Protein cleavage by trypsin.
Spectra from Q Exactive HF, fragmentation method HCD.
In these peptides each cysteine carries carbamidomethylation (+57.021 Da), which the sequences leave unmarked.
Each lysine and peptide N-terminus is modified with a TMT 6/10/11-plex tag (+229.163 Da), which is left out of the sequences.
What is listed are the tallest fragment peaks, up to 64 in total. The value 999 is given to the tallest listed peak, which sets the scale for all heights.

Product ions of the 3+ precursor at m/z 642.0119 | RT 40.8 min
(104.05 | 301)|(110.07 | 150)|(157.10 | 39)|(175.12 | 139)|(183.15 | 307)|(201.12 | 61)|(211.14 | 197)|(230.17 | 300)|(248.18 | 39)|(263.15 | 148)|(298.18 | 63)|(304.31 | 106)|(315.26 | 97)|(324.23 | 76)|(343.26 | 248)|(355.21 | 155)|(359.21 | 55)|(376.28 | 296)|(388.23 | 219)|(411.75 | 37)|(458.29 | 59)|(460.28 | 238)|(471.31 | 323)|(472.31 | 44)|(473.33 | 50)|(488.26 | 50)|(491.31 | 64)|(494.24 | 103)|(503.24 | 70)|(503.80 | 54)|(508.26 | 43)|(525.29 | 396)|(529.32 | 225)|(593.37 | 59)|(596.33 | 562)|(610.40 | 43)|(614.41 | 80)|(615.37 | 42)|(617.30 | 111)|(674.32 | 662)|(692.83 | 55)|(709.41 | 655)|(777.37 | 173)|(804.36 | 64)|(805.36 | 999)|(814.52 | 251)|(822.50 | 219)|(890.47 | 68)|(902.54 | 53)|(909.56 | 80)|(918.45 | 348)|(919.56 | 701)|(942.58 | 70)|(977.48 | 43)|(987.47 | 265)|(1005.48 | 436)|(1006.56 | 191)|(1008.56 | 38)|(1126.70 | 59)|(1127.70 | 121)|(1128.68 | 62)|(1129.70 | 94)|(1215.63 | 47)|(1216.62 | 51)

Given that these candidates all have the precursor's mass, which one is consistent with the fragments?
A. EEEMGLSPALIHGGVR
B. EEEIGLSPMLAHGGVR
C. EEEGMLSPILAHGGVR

Answer: C
b and y ions matched to peaks: 16 for A, 11 for B and 20 for C.

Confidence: high, 99%
Assigned peaks: 104.05 = imm. M; 110.07 = imm. H; 157.10 = int(GV); 175.12 = y1; 183.15 = int(PI-CO); 201.12 = int(LS); 211.14 = int(PI); 230.17 = cleaved tag; 263.15 = y5++; 298.18 = int(LSP); 324.23 = int(PIL); 355.21 = y7++; 359.21 = b1; 388.23 = y4; 411.75 = y8++; 460.28 = y9++; 488.26 = b2; 503.80 = y10++; 508.26 = y5-NH3; 525.29 = y5; 596.33 = y6; 617.30 = b3; 674.32 = b4; 709.41 = y7; 777.37 = a5; 805.36 = b5; 822.50 = y8; 918.45 = b6; 919.56 = y9; 977.48 = a7; 987.47 = b7-H2O; 1005.48 = b7; 1215.63 = b9